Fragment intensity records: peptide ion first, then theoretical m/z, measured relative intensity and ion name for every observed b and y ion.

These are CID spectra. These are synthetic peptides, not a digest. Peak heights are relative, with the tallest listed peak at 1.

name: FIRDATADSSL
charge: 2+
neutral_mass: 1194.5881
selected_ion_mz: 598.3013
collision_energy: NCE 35
data:
  219.134: 0.272  # y2
  261.160: 0.065  # b2
  306.166: 0.130  # y3
  352.690: 0.185  # b6^2+
  388.208: 0.054  # b7^2+
  417.261: 0.163  # b3
  421.193: 0.152  # y4
  445.722: 0.272  # b8^2+
  468.225: 0.054  # y9^2+
  489.238: 0.293  # b9^2+
  492.230: 0.217  # y5
  524.767: 0.543  # y10^2+
  532.288: 1.000  # b4
  603.325: 0.130  # b5
  664.315: 0.130  # y7
  704.373: 0.413  # b6
  775.410: 0.935  # b7
  779.342: 0.130  # y8
  890.437: 0.772  # b8
  935.443: 0.196  # y9
  977.469: 0.707  # b9
  1048.527: 0.011  # y10
  1064.501: 0.217  # b10

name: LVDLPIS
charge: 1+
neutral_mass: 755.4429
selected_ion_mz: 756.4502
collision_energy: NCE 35
data:
  316.187: 1.000  # y3
  328.187: 0.240  # b3
  429.271: 0.100  # y4
  441.271: 0.280  # b4
  538.324: 0.130  # b5
  544.298: 0.070  # y5
  643.366: 0.080  # y6
  651.408: 0.600  # b6

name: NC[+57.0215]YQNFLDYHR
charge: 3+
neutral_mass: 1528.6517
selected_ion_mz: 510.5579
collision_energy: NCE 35
data:
  238.124: 0.020  # y3^2+
  275.081: 0.120  # b2
  295.638: 0.030  # y4^2+
  312.178: 0.020  # y2
  352.180: 0.040  # y5^2+
  425.714: 0.040  # y6^2+
  438.144: 0.030  # b3
  475.241: 0.070  # y3
  482.735: 0.070  # y7^2+
  546.765: 0.150  # y8^2+
  566.203: 0.010  # b4
  590.268: 0.150  # y4
  628.296: 1.000  # y9^2+
  680.246: 0.060  # b5
  703.352: 0.080  # y5
  708.312: 0.110  # y10^2+
  827.314: 0.050  # b6
  964.464: 0.010  # y7

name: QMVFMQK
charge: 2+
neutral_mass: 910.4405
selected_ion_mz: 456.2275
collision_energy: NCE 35
data:
  275.171: 0.083  # y2
  326.678: 0.167  # y5^2+
  406.212: 0.500  # y3
  553.280: 1.000  # y4
  652.349: 0.250  # y5

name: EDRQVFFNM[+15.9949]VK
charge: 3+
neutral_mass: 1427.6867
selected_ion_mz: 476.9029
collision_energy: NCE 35
data:
  147.113: 0.020  # y1
  246.181: 0.020  # y2
  314.656: 0.090  # b5^2+
  327.668: 0.180  # y5^2+
  388.190: 0.270  # b6^2+
  393.217: 0.040  # y3
  401.178: 0.520  # b3
  450.736: 0.030  # y7^2+
  461.725: 0.050  # b7^2+
  507.260: 0.260  # y4
  514.765: 0.020  # y8^2+
  529.237: 0.030  # b4
  592.264: 0.030  # b9^2+
  592.816: 0.020  # y9^2+
  628.305: 0.120  # b5
  641.798: 0.020  # b10^2+
  654.328: 1.000  # y5
  775.373: 0.030  # b6
  801.396: 0.430  # y6

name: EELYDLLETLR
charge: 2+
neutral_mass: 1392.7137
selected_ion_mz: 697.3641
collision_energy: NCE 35
data:
  259.092: 0.075  # b2
  288.203: 0.112  # y2
  372.177: 0.088  # b3
  389.251: 0.438  # y3
  511.779: 0.038  # y8^2+
  518.293: 1.000  # y4
  535.240: 0.238  # b4
  568.322: 0.150  # y9^2+
  631.377: 0.938  # y5
  650.267: 0.125  # b5
  744.461: 0.363  # y6
  763.351: 0.125  # b6
  859.488: 0.850  # y7
  876.435: 0.200  # b7
  1005.478: 0.100  # b8
  1022.552: 0.350  # y8
  1106.525: 0.038  # b9
  1135.636: 0.200  # y9
  1219.609: 0.062  # b10